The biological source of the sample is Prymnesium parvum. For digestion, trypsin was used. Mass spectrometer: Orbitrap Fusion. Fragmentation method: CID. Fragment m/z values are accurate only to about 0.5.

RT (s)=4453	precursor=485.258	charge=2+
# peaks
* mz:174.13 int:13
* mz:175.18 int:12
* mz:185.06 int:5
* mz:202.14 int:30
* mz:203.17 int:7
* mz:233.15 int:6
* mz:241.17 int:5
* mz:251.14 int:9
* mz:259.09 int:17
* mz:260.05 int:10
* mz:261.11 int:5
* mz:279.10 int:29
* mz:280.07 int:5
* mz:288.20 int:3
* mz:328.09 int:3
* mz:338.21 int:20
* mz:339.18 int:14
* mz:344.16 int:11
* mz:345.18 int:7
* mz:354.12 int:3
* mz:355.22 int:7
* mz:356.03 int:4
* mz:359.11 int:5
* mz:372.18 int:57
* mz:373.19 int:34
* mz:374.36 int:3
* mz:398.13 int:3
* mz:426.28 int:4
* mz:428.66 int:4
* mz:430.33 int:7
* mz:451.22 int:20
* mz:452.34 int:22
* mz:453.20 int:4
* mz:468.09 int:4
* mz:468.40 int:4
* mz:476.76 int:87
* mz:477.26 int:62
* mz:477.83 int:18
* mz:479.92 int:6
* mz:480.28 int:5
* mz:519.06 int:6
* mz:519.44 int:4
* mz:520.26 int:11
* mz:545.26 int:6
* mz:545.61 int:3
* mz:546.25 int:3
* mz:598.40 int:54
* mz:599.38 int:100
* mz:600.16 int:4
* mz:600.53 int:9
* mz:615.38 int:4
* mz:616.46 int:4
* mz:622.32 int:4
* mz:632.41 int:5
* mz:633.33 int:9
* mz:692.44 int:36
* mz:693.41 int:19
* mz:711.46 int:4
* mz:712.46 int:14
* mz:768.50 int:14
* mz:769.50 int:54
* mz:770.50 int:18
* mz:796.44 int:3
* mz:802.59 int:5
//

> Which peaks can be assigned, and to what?
174.13 = a2, 175.18 = y1, 185.06 = b2-17, 202.14 = b2, 241.17 = b3-18, 259.09 = b3, 338.21 = y2, 354.12 = b4-18, 355.22 = b4-17, 372.18 = b4, 451.22 = y3, 519.44 = b5, 598.40 = y4, 615.38 = b6-17, 632.41 = b6, 711.46 = y5, 768.50 = y6

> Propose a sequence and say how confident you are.
1. NSGLFLYR | 0.99